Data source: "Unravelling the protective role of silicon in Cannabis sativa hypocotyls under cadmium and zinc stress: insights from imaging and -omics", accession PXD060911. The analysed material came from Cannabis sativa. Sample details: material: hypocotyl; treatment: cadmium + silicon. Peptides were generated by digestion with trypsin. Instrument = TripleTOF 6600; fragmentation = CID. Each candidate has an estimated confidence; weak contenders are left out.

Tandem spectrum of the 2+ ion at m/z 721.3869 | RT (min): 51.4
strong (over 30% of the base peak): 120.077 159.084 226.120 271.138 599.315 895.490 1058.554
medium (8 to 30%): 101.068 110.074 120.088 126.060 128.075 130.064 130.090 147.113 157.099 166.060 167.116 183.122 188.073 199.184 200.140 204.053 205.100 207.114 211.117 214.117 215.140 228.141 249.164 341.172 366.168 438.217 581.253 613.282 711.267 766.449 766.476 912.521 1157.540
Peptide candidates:
#1 VGNLYELTYLTR 90%
PTMs: none; Chemical formula: C66H104N16O20; Bond coverage: 5 of 11; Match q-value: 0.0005; Protein's organism: Cannabis sativa; Order not fixed by the main ion series: V1-G2, L7-R12
Peak assignments: 1058.55 -> y8; 895.49 -> y7; 271.14 -> b3; 766.45 -> y6; 157.10 -> b2